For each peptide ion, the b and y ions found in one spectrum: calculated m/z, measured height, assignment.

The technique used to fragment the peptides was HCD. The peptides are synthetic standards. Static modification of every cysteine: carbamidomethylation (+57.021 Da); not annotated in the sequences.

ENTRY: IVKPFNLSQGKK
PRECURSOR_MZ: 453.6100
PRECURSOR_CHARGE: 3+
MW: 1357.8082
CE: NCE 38
#mass/charge	height	annotation
147.1128	3945	y1
213.1598	1741	b2
274.1635	202	y5^2
275.2078	1605	y2
332.2292	4028	y3
341.2547	182	b3
460.2878	2686	y4
509.7876	3474	y9^2
547.3198	10000	y5
573.8351	2019	y10^2
660.4039	3157	y6
699.4188	1089	b6
774.4468	5601	y7
921.5153	4998	y8
1018.5680	8726	y9
//

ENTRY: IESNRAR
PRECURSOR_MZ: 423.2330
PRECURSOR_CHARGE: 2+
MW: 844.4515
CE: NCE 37
#mass/charge	height	annotation
175.1190	10000	y1
243.1339	2421	b2
246.1561	2032	y2
258.6537	542	y4^2
302.1697	7827	y5^2
366.6910	3274	y6^2
600.3100	2251	b5
603.3322	2042	y5
671.3471	1501	b6
732.3748	898	y6
//

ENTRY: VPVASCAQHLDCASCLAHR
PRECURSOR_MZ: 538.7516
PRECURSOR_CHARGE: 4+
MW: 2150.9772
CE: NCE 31
#mass/charge	height	annotation
156.5926	396	y2^2
175.1190	3518	y1
192.1111	328	y3^2
197.1284	8872	b2
248.6532	1104	y4^2
296.1969	684	b3
312.1779	4280	y2
328.6685	1675	y5^2
367.2340	348	b4
372.1845	1930	y6^2
383.2150	10000	y3
407.7031	421	y7^2
447.2047	406	y11^3
475.7293	625	b9^2
496.2990	7842	y4
545.2319	457	y9^2
566.9135	1541	y14^3
589.7848	1293	b11^2
595.9241	4119	y15^3
601.7739	1866	y10^2
614.2966	1514	b6
619.6031	8828	y16^3
652.6260	3601	y17^3
656.3297	6650	y5
669.8001	1171	b12^2
670.3033	7104	y11^2
684.9769	2585	y18^3
705.3187	696	b13^2
734.3326	1459	y12^2
743.3617	6187	y6
769.8512	3389	y13^2
814.3988	1293	y7
849.8665	3896	y14^2
893.3825	7466	y15^2
920.9106	625	b17^2
928.9011	7788	y16^2
974.4295	1481	y8
978.4353	1669	y17^2
1089.4564	2539	y9
1202.5405	1420	y10
//

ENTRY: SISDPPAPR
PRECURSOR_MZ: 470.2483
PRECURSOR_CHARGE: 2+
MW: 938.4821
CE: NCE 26
#mass/charge	height	annotation
175.1190	30	y1
201.1234	2903	b2
269.1608	2847	y5^2
272.1717	183	y2
288.1554	395	b3
326.6743	36	y6^2
343.2088	34	y3
370.1903	51	y7^2
403.1823	414	b4
426.7323	33	y8^2
440.2616	896	y4
537.3143	10000	y5
652.3413	489	y6
668.3250	46	b7
739.3734	4062	y7
//